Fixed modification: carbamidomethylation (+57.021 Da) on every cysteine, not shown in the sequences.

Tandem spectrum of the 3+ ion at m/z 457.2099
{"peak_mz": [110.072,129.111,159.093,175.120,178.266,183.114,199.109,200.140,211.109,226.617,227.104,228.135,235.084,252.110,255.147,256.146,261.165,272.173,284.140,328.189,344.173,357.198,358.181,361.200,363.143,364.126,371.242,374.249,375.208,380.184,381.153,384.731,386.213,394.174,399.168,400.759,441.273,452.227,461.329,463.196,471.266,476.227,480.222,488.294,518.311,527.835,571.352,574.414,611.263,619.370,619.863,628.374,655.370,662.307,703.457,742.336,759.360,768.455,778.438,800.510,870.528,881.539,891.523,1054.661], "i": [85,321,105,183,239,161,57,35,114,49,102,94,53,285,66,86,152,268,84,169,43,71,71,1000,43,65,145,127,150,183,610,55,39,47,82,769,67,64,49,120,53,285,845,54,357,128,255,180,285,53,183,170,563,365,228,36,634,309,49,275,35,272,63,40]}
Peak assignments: 110.072 (H immonium), 159.093 (W immonium), 175.120 (y1), 235.084 (b2-NH3), 252.110 (b2), 256.146 (internal PW-CO), 284.140 (internal PW), 344.173 (y2-NH3), 361.200 (y2), 363.143 (b3-H2O), 364.126 (b3-NH3), 380.184 (y5++), 381.153 (b3), 399.168 (internal PWD), 452.227 (a4), 463.196 (b4-NH3), 476.227 (y3), 480.222 (b4), 611.263 (b5), 662.307 (y4), 742.336 (y5-NH3), 759.360 (y5)
Ranking:
- NHEVMPWDWR [99%]
Calculated mass: 1368.6033 Da
Matched intensity: 45%
Bonds covered: 8 of 9
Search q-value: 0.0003
Observed mass: 1368.608 Da

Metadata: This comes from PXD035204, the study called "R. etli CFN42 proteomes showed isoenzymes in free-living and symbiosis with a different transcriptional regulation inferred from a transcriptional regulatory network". Sample: Rhizobium etli CFN 42. Cells lysed in urea/CHAPS, reduced, alkylated with IAA, ethanol-precipitated, lysines chemically acetylated, trypsin-digested, SDC removed; nano-LC-MS/MS on Orbitrap, MaxQuant label-free identification. Sample conditions: strain: CFN42; material: bacteroids from root nodules; setting: symbiosis with Phaseolus vulgaris; time: 18 days post-inoculation. The peptides result from digestion with trypsin. The mass spectrometer used was LTQ, with HCD as the fragmentation method.